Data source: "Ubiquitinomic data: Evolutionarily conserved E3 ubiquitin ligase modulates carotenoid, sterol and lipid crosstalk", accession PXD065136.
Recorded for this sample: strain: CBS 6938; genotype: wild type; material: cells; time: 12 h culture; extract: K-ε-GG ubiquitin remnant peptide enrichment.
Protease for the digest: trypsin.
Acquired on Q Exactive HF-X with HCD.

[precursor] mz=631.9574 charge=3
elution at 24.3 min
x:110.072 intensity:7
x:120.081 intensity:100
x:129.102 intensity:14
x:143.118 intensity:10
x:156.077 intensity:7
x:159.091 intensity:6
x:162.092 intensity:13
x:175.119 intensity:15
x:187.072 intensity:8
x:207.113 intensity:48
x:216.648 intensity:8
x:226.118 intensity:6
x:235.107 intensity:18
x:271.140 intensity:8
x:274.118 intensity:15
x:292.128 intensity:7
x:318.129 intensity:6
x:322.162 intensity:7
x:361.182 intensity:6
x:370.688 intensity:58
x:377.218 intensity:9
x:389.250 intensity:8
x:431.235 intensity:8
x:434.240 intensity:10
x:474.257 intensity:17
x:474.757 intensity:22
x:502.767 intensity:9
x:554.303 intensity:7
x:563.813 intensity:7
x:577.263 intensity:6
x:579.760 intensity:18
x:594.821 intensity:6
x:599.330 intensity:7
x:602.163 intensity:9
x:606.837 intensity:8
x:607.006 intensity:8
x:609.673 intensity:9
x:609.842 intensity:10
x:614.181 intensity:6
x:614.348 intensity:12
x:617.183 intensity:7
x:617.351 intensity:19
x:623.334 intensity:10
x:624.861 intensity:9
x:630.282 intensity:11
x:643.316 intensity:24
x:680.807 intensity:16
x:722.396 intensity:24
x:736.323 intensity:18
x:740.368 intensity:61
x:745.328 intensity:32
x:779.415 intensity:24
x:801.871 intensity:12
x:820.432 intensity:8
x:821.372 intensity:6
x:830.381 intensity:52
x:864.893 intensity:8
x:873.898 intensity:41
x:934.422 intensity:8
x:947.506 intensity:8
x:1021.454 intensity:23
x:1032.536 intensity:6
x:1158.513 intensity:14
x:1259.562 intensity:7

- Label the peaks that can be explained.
  110.072  H immonium
120.081  F immonium
175.119  y1
187.072  internal GE
207.113  a2
235.107  b2
274.118  b3-H2O
292.128  b3
361.182  y3
579.760  y9^2
630.282  y10^2
680.807  y11^2
736.323  y12-H2O^2
745.328  y12^2
801.871  y13^2
821.372  y14-H2O^2
830.381  y14^2
864.893  y15-H2O^2
873.898  y15^2
934.422  y7
1021.454  y8
1158.513  y9
1259.562  y10

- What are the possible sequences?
  FSGIETTHSDESK[GG]GER
Estimated confidence: 0.99